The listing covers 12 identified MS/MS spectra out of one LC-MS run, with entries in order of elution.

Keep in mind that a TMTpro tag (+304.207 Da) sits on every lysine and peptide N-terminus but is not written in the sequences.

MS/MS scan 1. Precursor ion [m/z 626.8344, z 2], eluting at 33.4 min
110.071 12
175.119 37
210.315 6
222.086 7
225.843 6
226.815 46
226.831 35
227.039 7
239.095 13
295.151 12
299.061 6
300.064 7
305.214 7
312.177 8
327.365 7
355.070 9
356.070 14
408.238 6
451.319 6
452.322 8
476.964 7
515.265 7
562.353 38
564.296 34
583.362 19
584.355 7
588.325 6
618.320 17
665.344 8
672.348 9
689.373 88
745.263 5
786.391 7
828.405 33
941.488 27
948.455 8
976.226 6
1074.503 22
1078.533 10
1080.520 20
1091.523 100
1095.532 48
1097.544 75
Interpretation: SGDTYLHR, near certain, 99%
Theoretical neutral mass: 1251.6532 Da
Bond coverage: 5 of 7
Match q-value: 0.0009
Order taken from the database: S1-D3
Fragment ions:
y5+	689.373
y1+	175.119
b3+	564.296
b5+	828.405
b6+	941.488
p-NH3++	618.320
y2-NH3+	295.151
H immonium	110.071
y5-NH3+	672.348
y2+	312.177
b4+	665.344
TYLH internal	515.265
whole tag	305.214
y6-H2O+	786.391
y4+	588.325
y3-NH3+	408.238

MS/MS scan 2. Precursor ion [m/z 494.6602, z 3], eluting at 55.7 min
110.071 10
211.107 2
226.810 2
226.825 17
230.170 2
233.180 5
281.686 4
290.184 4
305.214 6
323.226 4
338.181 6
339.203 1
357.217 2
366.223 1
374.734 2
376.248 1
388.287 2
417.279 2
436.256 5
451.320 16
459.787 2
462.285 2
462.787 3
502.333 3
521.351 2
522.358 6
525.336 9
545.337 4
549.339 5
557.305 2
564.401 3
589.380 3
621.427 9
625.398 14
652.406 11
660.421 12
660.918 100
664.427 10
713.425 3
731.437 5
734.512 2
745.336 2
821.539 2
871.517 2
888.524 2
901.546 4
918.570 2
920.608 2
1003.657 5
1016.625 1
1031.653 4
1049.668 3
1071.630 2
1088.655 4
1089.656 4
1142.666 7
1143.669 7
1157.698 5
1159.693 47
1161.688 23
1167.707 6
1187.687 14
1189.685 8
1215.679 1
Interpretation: TRVSLGLK, very likely, 90%
Theoretical neutral mass: 1480.9586 Da
Bond coverage: 6 of 7
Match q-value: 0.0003
Order taken from the database: T1-R2
Fragment ions:
y1+	451.320
y3+	621.427
whole tag	305.214
b4-NH3+	731.437
a7+	1003.657
b6-NH3+	901.546
b2++	281.686
b7+	1031.653
b2-NH3+	545.337
y2+	564.401
b6++	459.787
b6+	918.570
y4+	734.512
y5+	821.539
y6+	920.608
b4++	374.734
b4-NH3++	366.223

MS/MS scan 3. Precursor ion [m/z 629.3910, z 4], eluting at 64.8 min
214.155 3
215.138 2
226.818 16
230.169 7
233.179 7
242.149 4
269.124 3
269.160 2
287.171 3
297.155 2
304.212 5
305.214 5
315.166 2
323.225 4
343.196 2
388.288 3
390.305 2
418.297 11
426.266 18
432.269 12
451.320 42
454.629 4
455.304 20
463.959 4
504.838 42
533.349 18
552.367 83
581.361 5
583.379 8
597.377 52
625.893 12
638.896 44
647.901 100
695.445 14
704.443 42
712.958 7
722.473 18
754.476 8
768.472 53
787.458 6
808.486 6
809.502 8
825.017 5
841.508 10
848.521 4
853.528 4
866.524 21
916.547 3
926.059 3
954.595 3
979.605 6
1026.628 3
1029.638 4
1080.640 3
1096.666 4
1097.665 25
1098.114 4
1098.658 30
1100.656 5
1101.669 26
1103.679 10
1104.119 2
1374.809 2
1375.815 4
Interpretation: KTAVGQTIQIGSGITK, near certain, 99%
Theoretical neutral mass: 2513.5363 Da
Bond coverage: 12 of 15
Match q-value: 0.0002
Order taken from the database: K1-A3, G13-I14
Fragment ions:
b7++	647.901
y2+	552.367
b9++	768.472
b6++	597.377
b7-H2O++	638.896
b8++	704.443
y1+	451.320
b4++	504.838
y6+	866.524
b3++	455.304
b5++	533.349
y4+	722.473
y5+	809.502
y7+	979.605
b10++	825.017
whole tag	305.214
IQ internal	242.149
y6-H2O+	848.521
b11++	853.528
IQ-CO internal	214.155
b13-H2O++	916.547
IGSG internal	315.166
QTI internal	343.196
TI internal	215.138

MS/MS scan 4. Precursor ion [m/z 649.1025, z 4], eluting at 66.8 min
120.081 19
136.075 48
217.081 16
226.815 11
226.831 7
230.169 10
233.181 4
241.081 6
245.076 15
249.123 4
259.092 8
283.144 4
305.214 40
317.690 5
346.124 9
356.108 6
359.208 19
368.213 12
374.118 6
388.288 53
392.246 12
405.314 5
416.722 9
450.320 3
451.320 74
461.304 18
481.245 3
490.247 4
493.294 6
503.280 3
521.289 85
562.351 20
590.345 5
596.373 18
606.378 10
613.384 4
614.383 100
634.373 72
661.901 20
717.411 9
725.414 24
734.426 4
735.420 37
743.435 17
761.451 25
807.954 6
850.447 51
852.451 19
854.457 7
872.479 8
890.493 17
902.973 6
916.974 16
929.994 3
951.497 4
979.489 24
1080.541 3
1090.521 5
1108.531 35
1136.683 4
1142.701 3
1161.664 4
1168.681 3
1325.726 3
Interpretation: SEITDEEYKEFYK, near certain, 99%
Theoretical neutral mass: 2592.3781 Da
Bond coverage: 12 of 12
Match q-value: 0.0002
Order taken from the database: none
Fragment ions:
y2+	614.383
b2+	521.289
y1+	451.320
b3+	634.373
b5+	850.447
Y immonium	136.075
whole tag	305.214
b4+	735.420
b7+	1108.531
y3+	761.451
EYK internal	725.414
b6+	979.489
y5++	661.901
KE internal	562.351
F immonium	120.081
b9++	852.451
y2-H2O+	596.373
y4+	890.493
y6++	743.435
b10++	916.974
TD internal	217.081
DE internal	245.076
b1+	392.246
a3+	606.378
TDE internal	346.124
b4-H2O+	717.411
y8++	872.479
EE internal	259.092
EEYK internal	854.457
y7++	807.954
DEE internal	374.118
a2+	493.294
DEE-H2O internal	356.108
EE-H2O internal	241.081
b7-H2O+	1090.521
y6-H2O++	734.426
a6+	951.497
y9++	929.994
b2-H2O+	503.280
a7+	1080.541

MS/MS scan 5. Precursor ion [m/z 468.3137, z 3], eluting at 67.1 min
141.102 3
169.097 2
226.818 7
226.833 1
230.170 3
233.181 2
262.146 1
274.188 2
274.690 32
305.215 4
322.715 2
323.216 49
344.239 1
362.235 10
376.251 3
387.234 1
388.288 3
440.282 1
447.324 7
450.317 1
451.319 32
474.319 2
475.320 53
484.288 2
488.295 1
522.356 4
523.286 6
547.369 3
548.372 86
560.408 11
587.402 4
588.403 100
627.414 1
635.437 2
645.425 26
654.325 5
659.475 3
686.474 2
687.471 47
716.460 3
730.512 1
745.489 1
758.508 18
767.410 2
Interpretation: GLIVAPPK, near certain, 99%
Theoretical neutral mass: 1401.9205 Da
Bond coverage: 7 of 7
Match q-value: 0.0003
Order taken from the database: none
Fragment ions:
b3+	588.403
y2+	548.372
b2+	475.320
y3++	323.216
b4+	687.471
y1+	451.319
y2++	274.690
y3+	645.425
b5+	758.508
a3+	560.408
b1+	362.235
a2+	447.324
whole tag	305.215
a4+	659.475
y4+	716.460
AP-CO internal	141.102
AP internal	169.097
y3-H2O+	627.414
a5+	730.512

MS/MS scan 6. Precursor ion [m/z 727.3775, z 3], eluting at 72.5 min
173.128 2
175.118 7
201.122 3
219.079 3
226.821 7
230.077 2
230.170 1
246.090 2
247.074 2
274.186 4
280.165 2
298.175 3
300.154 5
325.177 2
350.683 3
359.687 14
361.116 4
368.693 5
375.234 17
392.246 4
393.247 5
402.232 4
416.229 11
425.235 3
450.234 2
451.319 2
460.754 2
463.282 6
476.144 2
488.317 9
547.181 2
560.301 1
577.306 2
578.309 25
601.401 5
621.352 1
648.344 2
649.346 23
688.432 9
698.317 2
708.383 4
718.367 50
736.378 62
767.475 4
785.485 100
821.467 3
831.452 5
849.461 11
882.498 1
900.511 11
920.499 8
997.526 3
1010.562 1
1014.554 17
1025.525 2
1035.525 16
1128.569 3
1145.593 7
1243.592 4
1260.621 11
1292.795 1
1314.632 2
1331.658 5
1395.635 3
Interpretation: SADASLADMNDPSLITVR, near certain, 99%
Theoretical neutral mass: 2179.1115 Da
Bond coverage: 17 of 17
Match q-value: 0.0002
Order taken from the database: none
Fragment ions:
y7+	785.485
b5+	736.378
b5-H2O+	718.367
b3+	578.309
b4+	649.346
y9+	1014.554
y3+	375.234
b8+	1035.525
y8+	900.511
y11+	1260.621
b6+	849.461
y4+	488.317
y6+	688.432
b7+	920.499
y10+	1145.593
y1+	175.118
b2+	463.282
y12+	1331.658
y7++	393.247
LAD internal	300.154
b6-H2O+	831.452
y5+	601.401
y11-NH3+	1243.592
DMN internal	361.116
b1+	392.246
a5+	708.383
y7-H2O+	767.475
y2+	274.186
a6+	821.467
PSL internal	298.175
DM-CO internal	219.079
y9-NH3+	997.526
y10-NH3+	1128.569
SL internal	201.122
b11+	1395.635
y12-NH3+	1314.632
SL-CO internal	173.128
DM internal	247.074
PSL-H2O internal	280.165
DMND internal	476.144
ND internal	230.077
MN internal	246.090
a4+	621.352
b3-H2O+	560.301
y8-H2O+	882.498

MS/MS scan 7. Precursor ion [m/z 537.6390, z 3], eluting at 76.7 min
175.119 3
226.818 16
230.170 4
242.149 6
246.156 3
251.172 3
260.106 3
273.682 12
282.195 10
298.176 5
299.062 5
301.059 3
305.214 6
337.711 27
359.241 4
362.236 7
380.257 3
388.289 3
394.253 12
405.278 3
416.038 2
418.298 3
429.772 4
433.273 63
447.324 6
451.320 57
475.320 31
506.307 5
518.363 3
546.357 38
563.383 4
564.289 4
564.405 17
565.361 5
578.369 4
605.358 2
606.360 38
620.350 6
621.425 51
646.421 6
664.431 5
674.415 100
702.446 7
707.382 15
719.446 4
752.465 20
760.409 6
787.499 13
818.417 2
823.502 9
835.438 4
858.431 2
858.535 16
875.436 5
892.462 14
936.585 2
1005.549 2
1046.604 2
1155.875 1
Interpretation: GIMLGQSNFLAR, near certain, 99%
Theoretical neutral mass: 1609.8935 Da
Bond coverage: 11 of 11
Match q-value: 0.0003
Order taken from the database: none
Fragment ions:
b3+	606.360
b2+	475.320
y6+	707.382
y8+	892.462
b1+	362.236
whole tag	305.214
a2+	447.324
y5+	620.350
y4+	506.307
y8-NH3+	875.436
y7+	835.438
y3+	359.241
b4+	719.446
a3+	578.369
y2+	246.156
y1+	175.119
y9+	1005.549
y7-NH3+	818.417
Probably co-isolated: QLQIAMGLK [z=3] - y1+ 451.320, b2+ 546.357, y2+ 564.405, y3+ 621.425, b3+ 674.415, y4+ 752.465, b4+ 787.499, y5+ 823.502, b5+ 858.535, y6+ 936.585, b7+ 1046.604

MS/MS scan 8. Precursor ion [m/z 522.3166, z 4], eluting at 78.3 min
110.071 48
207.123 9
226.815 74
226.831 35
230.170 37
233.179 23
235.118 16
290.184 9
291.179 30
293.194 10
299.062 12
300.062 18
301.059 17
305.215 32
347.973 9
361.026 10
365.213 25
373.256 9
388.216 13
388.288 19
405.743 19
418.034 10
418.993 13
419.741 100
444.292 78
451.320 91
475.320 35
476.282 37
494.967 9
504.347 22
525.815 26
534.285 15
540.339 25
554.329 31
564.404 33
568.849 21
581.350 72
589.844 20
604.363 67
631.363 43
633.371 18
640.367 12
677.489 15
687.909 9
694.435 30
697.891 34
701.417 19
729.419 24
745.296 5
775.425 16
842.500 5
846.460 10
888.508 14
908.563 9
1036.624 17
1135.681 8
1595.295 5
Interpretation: GIEPHLVGATILHAVVR, near certain, 99%
Theoretical neutral mass: 2085.2383 Da
Bond coverage: 13 of 16
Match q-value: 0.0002
Order taken from the database: G1-I2, V15-R17
Fragment ions:
b5++	419.741
y4+	444.292
y5+	581.350
b3+	604.363
H immonium	110.071
b10-H2O++	631.363
b6++	476.282
b2+	475.320
whole tag	305.215
b8++	554.329
y6+	694.435
y5++	291.179
b7++	525.815
b9++	589.844
b4+	701.417
y10+	1036.624
PH internal	235.118
b10++	640.367
b11-H2O++	687.909
y14+++	494.967
PH-CO internal	207.123
y8+	908.563
y3+	373.256
y11+	1135.681

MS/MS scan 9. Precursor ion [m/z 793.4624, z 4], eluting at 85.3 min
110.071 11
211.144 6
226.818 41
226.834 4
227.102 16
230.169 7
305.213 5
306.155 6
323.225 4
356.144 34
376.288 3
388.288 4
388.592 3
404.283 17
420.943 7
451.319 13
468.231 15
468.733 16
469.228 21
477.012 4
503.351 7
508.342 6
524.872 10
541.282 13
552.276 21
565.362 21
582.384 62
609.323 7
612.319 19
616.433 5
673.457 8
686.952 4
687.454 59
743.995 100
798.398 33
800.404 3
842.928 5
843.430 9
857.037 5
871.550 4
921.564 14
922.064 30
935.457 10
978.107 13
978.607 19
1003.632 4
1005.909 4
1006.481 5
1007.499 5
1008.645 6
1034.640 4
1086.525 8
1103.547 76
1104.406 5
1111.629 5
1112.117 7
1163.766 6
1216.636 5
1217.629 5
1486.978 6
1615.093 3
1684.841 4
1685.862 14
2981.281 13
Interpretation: VVLKDPLLPEELLPAHWAGHTAR, near certain, 99%
Theoretical neutral mass: 3169.8261 Da
Bond coverage: 15 of 22
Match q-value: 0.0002
Order taken from the database: P6-L7, P9-E10, P14-A15, G19-R23
Fragment ions:
b8++	743.995
y10+	1103.547
b5++	582.384
b7++	687.454
PEE internal	356.144
y7+	798.398
b11++ isotope	922.064
LPEE internal	469.228
y10++	552.276
y6+	612.319
b12++ isotope	978.607
b1+	404.283
y8++ isotope	468.733
PE internal	227.102
y8++	468.231
b11++	921.564
y5+	541.282
b12++	978.107
H immonium	110.071
b4++	524.872
y8+	935.457
y15++ isotope	843.430
y10-NH3+	1086.525
b2+	503.351
PAH internal	306.155
b5+	1163.766
b8+	1486.978
PL internal	211.144
whole tag	305.213
y11+ isotope	1217.629
y15++	842.928
b10++	857.037
b3+	616.433
y11+	1216.636
y15+	1684.841
b13++	1034.640
a1+	376.288

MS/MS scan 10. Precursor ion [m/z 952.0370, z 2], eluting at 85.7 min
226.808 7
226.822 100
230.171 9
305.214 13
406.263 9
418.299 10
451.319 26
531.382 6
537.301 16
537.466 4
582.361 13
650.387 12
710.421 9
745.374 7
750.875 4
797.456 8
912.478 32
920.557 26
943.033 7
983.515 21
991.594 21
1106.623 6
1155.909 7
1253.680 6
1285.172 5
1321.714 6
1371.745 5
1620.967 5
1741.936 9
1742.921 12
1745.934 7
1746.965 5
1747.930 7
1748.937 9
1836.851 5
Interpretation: TMLFDAPLQMK, near certain, 99%
Theoretical neutral mass: 1902.0604 Da
Bond coverage: 9 of 10
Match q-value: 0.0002
Order taken from the database: P7-L8
Fragment ions:
b5+	912.478
y5+	920.557
y1+	451.319
y6+	991.594
b6+	983.515
b2+	537.301
y2+	582.361
whole tag	305.214
b3+	650.387
y3+	710.421
b1+	406.263
b4+	797.456
p-H2O++	943.033
b9+	1321.714
y8+	1253.680
y7+	1106.623

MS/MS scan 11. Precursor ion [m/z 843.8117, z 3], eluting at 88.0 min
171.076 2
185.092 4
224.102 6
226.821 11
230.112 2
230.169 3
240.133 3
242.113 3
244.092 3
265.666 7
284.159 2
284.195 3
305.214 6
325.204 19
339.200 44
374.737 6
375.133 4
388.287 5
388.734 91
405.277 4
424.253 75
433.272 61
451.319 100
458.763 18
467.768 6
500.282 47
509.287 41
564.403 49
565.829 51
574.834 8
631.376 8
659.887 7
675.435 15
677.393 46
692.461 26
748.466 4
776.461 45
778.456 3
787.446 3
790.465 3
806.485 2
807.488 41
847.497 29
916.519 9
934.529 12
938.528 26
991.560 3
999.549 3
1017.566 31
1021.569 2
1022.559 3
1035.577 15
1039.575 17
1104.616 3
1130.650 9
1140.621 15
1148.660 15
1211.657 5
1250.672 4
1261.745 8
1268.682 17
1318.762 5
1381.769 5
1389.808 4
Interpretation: QPFVASTLLGATTMDQLK, near certain, 99%
Theoretical neutral mass: 2528.4169 Da
Bond coverage: 16 of 17
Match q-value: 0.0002
Order taken from the database: P2-F3
Fragment ions:
y1+	451.319
b1+	433.272
y2+	564.403
b3+	677.393
b4+	776.461
y4+	807.488
b7-H2O+	1017.566
b5+	847.497
y3+	692.461
y5+	938.528
y6+	1039.575
y9+	1268.682
y3-NH3+	675.435
y7+	1140.621
b7+	1035.577
b8+	1148.660
b6+	934.529
b6-H2O+	916.519
b8-H2O+	1130.650
b9+	1261.745
whole tag	305.214
y10+	1381.769
y8+	1211.657
b10+	1318.762
b11+	1389.808
y9-H2O+	1250.672
MDQ internal	375.133
a1+	405.277
a4+	748.466
DQ internal	244.092
y4-NH3+	790.465
LLG internal	284.195
GAT internal	230.112
y6-H2O+	1021.569

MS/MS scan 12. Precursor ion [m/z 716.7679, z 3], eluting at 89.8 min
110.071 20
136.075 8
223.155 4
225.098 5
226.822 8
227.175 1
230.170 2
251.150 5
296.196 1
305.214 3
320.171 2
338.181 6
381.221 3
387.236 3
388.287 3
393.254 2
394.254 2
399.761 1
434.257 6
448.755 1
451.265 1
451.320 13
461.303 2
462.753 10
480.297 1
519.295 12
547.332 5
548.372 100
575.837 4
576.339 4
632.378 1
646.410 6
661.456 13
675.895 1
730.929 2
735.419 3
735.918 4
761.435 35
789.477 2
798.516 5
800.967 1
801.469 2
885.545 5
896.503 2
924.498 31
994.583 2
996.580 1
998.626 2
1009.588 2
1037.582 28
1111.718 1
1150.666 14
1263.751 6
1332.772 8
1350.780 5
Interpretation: EIVDYLLLSHLPK, near certain, 99%
Theoretical neutral mass: 2147.2851 Da
Bond coverage: 11 of 12
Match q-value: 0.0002
Order taken from the database: I2-V3
Fragment ions:
y2+	548.372
b4+	761.435
b5+	924.498
b6+	1037.582
H immonium	110.071
b7+	1150.666
y3+	661.456
y1+	451.320
b9-H2O+	1332.772
Y immonium	136.075
LSH internal	338.181
b3+	646.410
b8+	1263.751
b1+	434.257
y5+	885.545
b9+	1350.780
HL internal	251.150
y4+	798.516
SH internal	225.098
b10-H2O++ isotope	735.918
HL-CO internal	223.155
whole tag	305.214
b10-H2O++	735.419
b11++ isotope	801.469
a6+	1009.588
a5+	896.503
y6+	998.626
LSH-H2O internal	320.171
b11++	800.967
LLSH internal	451.265
y7+	1111.718
y4++	399.761
LL internal	227.175

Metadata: The protease here was trypsin. Acquisition instrument: Orbitrap Fusion Lumos.